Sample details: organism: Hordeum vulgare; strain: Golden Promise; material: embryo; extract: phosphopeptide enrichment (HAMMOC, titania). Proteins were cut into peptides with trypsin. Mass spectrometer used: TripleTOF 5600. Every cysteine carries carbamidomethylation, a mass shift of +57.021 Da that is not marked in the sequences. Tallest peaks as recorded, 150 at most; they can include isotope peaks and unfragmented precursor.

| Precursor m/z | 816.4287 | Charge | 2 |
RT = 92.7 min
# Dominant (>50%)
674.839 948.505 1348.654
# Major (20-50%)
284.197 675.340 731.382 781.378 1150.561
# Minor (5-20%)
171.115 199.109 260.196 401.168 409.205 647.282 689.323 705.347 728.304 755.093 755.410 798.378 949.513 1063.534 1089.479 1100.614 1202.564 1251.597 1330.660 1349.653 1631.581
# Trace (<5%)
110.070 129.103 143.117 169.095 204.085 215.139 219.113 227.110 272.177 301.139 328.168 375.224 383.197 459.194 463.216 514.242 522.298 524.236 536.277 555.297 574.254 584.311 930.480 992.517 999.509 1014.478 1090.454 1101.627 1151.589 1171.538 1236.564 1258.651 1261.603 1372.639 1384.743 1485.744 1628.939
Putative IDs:
* AVIPTSDPETVFDIK [99%]
Formula: C74H118N16O25; Theoretical neutral mass: 1630.8454 Da; Precursor error: -1.6 ppm; Backbone bonds with an ion: 10 of 14; Stretches of unproven order: A1-V2, P8-V11
Assigned peaks:
mz,ion
260.20,y(2)
375.22,y(3)
522.30,y(4)
948.51,y(8)
1063.53,y(9)
1150.56,y(10)
1251.60,y(11)
1348.65,y(12)
674.84,y(12)++
731.38,y(13)++
171.12,b(2)
284.20,b(3)
1372.64,b(13)
1485.74,b(14)
129.10,y(1)-H2O
930.48,y(8)-H2O
1330.66,y(12)-H2O
143.12,a(2)
199.11,int(PT)
401.17,int(PTSD)
463.22,int(TVFD)
675.34,y(12)++ M+1
949.51,y(8) M+1
1349.65,y(12) M+1